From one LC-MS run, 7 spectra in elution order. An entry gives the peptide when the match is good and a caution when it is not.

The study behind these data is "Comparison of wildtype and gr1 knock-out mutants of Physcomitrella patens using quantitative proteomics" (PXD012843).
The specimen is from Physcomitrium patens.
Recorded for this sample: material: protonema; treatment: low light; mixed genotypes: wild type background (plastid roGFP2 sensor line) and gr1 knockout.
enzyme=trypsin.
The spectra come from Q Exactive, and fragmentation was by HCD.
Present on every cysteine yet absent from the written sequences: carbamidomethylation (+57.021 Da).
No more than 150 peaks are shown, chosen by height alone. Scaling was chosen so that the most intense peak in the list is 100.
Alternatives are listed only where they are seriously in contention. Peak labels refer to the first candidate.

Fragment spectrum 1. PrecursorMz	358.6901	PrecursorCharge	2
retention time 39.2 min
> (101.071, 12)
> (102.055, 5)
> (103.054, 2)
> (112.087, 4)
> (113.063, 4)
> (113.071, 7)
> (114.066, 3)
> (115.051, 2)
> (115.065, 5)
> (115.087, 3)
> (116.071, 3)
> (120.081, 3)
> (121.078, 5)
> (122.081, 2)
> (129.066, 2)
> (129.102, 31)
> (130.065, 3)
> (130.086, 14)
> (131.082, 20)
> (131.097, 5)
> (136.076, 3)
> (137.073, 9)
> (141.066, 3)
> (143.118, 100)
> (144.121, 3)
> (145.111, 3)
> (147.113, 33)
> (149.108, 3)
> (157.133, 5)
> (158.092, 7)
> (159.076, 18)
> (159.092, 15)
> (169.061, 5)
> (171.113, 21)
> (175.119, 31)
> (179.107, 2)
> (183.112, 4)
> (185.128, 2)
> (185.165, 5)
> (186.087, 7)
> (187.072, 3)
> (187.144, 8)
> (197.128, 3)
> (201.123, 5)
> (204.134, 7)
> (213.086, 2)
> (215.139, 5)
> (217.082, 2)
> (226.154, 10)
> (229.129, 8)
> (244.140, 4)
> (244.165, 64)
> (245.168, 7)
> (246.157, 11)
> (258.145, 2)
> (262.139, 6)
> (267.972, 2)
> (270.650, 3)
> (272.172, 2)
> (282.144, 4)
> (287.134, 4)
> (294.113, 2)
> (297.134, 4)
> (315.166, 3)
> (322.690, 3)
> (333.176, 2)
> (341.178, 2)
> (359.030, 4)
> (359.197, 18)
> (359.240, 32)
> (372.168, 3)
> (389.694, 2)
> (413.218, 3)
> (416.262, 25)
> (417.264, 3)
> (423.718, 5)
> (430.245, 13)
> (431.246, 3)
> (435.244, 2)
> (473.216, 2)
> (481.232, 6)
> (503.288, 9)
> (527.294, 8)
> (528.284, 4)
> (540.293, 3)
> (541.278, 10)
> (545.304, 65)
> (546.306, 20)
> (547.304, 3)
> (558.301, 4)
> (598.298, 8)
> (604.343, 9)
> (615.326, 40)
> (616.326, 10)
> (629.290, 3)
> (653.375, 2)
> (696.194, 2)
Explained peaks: 175.119 (y1+), 430.245 (y4+), 558.301 (y5+), 615.326 (y6+), 159.076 (b2+), 287.134 (b3+), 158.092 (y1-NH3+), 413.218 (y4-NH3+), 540.293 (y5-H2O+), 541.278 (y5-NH3+), 270.650 (y5-H2O++), 598.298 (y6-NH3+), 141.066 (b2-H2O+), 131.082 (a2+), 101.071 (imm Q), 112.087 (imm R-NH3), 431.246 (y4+ isotope), 616.326 (y6+ isotope)
Proposed sequence: TGQGPTR
Chance of being right: 60%
Runners-up: another sequence or form (40%)

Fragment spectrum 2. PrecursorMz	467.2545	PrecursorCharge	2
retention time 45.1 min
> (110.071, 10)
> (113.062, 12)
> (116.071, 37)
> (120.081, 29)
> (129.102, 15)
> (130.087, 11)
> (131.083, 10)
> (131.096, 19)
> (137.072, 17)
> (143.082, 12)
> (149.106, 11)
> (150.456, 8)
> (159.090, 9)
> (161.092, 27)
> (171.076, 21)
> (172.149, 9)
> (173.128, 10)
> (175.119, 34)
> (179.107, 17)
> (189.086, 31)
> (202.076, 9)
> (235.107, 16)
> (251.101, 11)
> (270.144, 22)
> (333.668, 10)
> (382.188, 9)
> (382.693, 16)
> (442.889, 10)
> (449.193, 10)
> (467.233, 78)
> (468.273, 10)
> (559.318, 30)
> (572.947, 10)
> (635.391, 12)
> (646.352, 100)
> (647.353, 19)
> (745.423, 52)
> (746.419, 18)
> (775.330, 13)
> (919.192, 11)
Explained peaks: 175.119 (y1+), 559.318 (y5+), 646.352 (y6+), 745.423 (y7+), 189.086 (b2+), 171.076 (b2-H2O+), 270.144 (b3-H2O+), 161.092 (a2+), 647.353 (y6+ isotope)
Proposed sequence: STVSGEVVR
Chance of being right: 90%
Runners-up: -

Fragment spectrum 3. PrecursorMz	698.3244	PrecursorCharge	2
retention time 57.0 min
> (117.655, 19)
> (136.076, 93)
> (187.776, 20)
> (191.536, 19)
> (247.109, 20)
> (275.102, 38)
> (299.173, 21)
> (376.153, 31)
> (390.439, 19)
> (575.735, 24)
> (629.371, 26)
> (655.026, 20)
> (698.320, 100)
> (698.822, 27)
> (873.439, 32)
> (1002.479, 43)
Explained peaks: 629.371 (y6+), 873.439 (y8+), 1002.479 (y9+), 275.102 (b2-H2O+), 376.153 (b3-H2O+), 698.320 (p++), 136.076 (imm Y), 698.822 (p++ isotope)
Proposed sequence: (+42.01)-SYTEEDTAGRPK
Chance of being right: 90%
Runners-up: -

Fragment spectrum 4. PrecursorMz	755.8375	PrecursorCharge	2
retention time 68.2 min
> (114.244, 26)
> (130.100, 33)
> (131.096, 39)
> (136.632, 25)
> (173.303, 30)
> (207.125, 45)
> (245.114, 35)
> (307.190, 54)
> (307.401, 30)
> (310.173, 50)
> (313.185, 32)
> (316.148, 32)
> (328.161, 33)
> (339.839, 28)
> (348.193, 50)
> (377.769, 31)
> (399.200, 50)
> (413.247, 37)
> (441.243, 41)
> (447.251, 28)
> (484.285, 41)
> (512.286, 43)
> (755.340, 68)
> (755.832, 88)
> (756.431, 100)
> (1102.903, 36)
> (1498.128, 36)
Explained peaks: none made
Proposed sequence: no confident match

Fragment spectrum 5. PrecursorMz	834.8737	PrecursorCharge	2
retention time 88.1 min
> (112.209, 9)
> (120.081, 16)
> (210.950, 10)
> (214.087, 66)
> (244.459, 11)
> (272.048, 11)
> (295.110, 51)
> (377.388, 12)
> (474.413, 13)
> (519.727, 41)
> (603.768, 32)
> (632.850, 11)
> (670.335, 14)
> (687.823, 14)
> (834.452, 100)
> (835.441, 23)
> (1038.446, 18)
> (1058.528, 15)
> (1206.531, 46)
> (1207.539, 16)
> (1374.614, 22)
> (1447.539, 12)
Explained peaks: 1038.446 (y10+), 519.727 (y10++), 1206.531 (y12+), 603.768 (y12++), 1374.614 (y14+), 687.823 (y14++), 295.110 (b2+), 120.081 (imm F), 1207.539 (y12+ isotope)
Proposed sequence: FM(+15.99)PAPAPTGGDGYSER
Chance of being right: 60%
Runners-up: another sequence or form (40%)

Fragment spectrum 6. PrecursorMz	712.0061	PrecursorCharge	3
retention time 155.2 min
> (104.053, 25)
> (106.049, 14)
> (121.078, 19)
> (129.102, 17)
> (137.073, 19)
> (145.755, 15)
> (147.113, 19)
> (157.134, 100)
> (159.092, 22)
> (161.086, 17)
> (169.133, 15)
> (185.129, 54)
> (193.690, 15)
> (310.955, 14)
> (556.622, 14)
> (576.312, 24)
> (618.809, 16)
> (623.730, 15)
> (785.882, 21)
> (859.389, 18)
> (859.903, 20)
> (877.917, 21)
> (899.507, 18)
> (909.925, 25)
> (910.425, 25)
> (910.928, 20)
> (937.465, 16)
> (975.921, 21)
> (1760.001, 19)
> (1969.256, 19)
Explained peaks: 147.113 (y1+), 576.312 (y5+), 937.465 (y8+), 785.882 (y13++), 859.389 (y14++), 909.925 (y15++), 185.129 (b2+), 129.102 (y1-H2O+), 877.917 (y15-CH4SO++), 157.134 (a2+), 104.053 (imm M), 159.092 (imm W), 910.425 (y15++ isotope), 910.928 (y15++ 2nd isotope)
Proposed sequence: ALMTM(+15.99)NEFDKDFVGSWVK
Chance of being right: 90%
Runners-up: -

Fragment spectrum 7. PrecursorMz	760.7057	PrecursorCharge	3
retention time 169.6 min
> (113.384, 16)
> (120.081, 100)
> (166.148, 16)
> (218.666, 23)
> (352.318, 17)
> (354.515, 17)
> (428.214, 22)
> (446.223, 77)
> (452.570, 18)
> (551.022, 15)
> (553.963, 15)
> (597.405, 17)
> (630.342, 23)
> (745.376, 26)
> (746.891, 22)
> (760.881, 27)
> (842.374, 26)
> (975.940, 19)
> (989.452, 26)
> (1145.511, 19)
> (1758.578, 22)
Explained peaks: 446.223 (y4+), 630.342 (y6+), 745.376 (y7+), 842.374 (b7+), 989.452 (b8+), 428.214 (y4-H2O+), 120.081 (imm F)
Proposed sequence: QDHYLANFVQATFDALPSDK
Chance of being right: 90%
Runners-up: -